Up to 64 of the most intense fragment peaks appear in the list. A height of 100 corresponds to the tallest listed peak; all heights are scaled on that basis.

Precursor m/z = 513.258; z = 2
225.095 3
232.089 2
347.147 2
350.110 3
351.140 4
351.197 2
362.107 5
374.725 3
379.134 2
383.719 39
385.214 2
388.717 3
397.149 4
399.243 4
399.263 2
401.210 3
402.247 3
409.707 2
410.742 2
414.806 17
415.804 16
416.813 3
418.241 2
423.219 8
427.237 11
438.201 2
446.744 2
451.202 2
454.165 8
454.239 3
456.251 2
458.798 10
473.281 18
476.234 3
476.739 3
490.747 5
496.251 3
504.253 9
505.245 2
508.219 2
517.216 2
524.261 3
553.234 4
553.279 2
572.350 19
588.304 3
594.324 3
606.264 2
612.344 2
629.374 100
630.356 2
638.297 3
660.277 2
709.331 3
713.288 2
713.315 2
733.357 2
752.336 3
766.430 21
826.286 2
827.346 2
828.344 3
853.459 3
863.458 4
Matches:
1) (cam)-DSHGVAQVR (favoured, 80%)
2) D(cam)SHGVAQVR (outside chance, 5%)
Positional isomers that this scan does not fully resolve.
Protein: Small ribosomal subunit protein uS15 (RPS13, P62277)
Protein's organism: Homo sapiens
Neutral mass: 1024.501 Da
Ion assignments for the leading candidate: 629.374 (y_6), 383.719 (y_7++), 766.430 (y_7), 572.350 (y_5), 473.281 (y_4), 427.237 (y_8++), 504.253 (prec-H2O++), 454.165 (b_4), 553.234 (b_5), 397.149 (b_3), 853.459 (y_8), 752.336 (b_7), 402.247 (y_3), 612.344 (y_6-NH3), 379.134 (b_3-H2O), 456.251 (y_4-NH3), 385.214 (y_3-NH3), 606.264 (b_6-H2O), 232.089 (a_2)

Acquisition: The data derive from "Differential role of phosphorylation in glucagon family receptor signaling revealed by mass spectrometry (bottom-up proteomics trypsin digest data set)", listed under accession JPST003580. The sample was sourced from Homo sapiens. Digestion was done with trypsin.